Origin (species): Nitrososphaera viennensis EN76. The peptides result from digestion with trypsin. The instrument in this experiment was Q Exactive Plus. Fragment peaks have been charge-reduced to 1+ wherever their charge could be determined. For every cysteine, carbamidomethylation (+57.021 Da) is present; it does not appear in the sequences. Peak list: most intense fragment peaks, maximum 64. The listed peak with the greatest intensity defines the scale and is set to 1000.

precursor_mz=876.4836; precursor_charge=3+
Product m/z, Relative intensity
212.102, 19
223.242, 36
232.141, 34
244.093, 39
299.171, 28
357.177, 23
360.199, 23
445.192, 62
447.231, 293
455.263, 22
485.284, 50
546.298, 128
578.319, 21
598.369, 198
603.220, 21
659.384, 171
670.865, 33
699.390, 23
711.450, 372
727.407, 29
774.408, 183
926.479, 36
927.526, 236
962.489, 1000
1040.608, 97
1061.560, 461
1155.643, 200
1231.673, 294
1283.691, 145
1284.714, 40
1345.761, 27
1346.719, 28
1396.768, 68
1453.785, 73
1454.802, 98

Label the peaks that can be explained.
232.141	y2
360.199	y3
447.231	y4
546.298	y5
659.384	y6
774.408	y7
962.489	y9
1061.560	y10
1231.673	y12
485.284	b4
598.369	b5
711.450	b6
927.526	b8
1040.608	b9
1155.643	b10
578.319	b10^2
1283.691	b11
1396.768	b12
1453.785	b13
727.407	b13^2
1454.802	y14-H2O
455.263	b8-H2O^2
244.093	int(DQ)
299.171	int(QLG)
357.177	int(LDQ)
445.192	int(SELD)

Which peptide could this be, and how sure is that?
RVTQIISELDQLGLVSTDIVSQGR - high, 99%

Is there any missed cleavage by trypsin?
No cut occurred after R1, so the count is 1.